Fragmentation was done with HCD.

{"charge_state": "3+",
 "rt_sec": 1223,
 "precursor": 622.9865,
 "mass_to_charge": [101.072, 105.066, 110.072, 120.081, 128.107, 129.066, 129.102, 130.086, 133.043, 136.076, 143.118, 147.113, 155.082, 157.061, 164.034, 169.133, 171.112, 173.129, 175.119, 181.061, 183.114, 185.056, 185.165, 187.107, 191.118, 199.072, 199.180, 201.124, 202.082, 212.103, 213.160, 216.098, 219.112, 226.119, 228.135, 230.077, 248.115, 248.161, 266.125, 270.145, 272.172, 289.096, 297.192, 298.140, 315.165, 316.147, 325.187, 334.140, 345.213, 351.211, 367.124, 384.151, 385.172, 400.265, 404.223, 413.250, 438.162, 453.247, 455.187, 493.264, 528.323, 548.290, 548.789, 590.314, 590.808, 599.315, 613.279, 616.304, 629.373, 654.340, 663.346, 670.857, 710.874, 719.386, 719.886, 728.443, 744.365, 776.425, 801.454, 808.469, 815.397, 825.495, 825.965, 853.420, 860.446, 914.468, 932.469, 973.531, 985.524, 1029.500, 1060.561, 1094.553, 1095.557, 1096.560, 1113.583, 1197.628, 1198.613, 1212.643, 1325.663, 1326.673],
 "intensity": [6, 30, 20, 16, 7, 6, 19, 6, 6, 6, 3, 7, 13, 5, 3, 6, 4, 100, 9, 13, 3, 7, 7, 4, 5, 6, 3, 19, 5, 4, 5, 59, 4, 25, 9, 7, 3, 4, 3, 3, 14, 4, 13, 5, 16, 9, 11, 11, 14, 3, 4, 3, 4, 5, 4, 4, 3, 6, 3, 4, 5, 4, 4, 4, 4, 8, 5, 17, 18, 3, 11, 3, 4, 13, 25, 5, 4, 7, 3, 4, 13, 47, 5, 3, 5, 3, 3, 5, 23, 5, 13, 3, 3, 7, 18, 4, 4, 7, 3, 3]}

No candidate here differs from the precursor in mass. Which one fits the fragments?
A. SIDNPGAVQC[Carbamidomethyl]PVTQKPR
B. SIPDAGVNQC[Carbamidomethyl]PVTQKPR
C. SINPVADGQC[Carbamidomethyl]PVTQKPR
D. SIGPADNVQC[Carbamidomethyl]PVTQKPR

A, SIDNPGAVQC[Carbamidomethyl]PVTQKPR. Matching the b and y ions to the spectrum gives 16 for A, 13 for B, 13 for C and 14 for D.

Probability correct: 0.99
Identified fragments: immonium Q (101.072), immonium C(cam) (133.043), a2 (173.129), y1 (175.119), b2-H2O (183.114), b2 (201.124), internal-PGA (226.119), internal-GAV (228.135), y2 (272.172), b3-H2O (298.140), b3 (316.147), internal-PGAV (325.187), internal-DNPG (384.151), y3 (400.265), y7 2+ (413.250), internal-PGAVQ (453.247), y8 2+ (493.264), y4 (528.323), y9-H2O 2+ (548.290), y9-NH3 2+ (548.789), internal-PGAVQC[Carbamidomethyl] (613.279), y5 (629.373), y12 2+ (670.857), y13-NH3 2+ (710.874), y13 2+ (719.386), y6 (728.443), y7-NH3 (808.469), y7 (825.495), y8 (985.524), y9-H2O (1095.557), y9-NH3 (1096.560), y9 (1113.583), y10 (1212.643)
Probably mixed in: SQVILGAHSITREEPTK (3+, m/z 622.67): y1 (147.113), b2 (216.098), y2 (248.161), b3 (315.165), y3 (345.213), y7 (860.446), y8 (973.531), y9 (1060.561), y10 (1197.628)